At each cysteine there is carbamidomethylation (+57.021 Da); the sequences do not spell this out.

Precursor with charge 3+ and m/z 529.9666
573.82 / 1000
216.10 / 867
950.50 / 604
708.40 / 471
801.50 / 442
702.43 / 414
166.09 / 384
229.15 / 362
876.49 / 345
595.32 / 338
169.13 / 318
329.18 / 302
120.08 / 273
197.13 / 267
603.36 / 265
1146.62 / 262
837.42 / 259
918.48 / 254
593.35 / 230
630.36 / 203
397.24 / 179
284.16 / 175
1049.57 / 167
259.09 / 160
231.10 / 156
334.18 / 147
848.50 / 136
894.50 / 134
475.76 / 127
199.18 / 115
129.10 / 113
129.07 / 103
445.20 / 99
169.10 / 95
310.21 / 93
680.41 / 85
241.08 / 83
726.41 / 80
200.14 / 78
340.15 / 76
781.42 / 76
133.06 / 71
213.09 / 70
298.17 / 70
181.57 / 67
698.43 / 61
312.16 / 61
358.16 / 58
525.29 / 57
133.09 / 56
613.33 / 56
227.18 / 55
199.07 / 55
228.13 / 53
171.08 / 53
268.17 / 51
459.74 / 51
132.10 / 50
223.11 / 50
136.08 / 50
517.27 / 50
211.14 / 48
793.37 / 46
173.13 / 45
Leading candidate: TNIIPVLEDARHPL (99%)
Molecular formula: C71H118N20O21 | Theoretical neutral mass: 1586.8780 Da | Share of listed intensity explained: 42% | Bond coverage: 9 of 13 | Protein match: RNA 2'-O-methyltransferase FBLL1 (FBLL1, A6NHQ2) | Taxon: Homo sapiens | Specificity: one end was not made by the enzyme | Residues whose order the peaks leave open: T1-N2, E8-D9, A10-H12
Peak assignments:
mz,ion
132.10,y1
229.15,y2
593.35,y5
837.42,y7
950.50,y8
475.76,y8^2+
1049.57,y9
525.29,y9^2+
1146.62,y10
573.82,y10^2+
630.36,y11^2+
216.10,b2
329.18,b3
211.14,y2-H2O
199.07,b2-NH3
312.16,b3-NH3
310.21,int IPV
340.15,int LED-H2O
358.16,int LED

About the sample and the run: The sample is from Homo sapiens. The proteins underwent chymotrypsin digestion. Recorded with HCD fragmentation (instrument: Orbitrap Eclipse).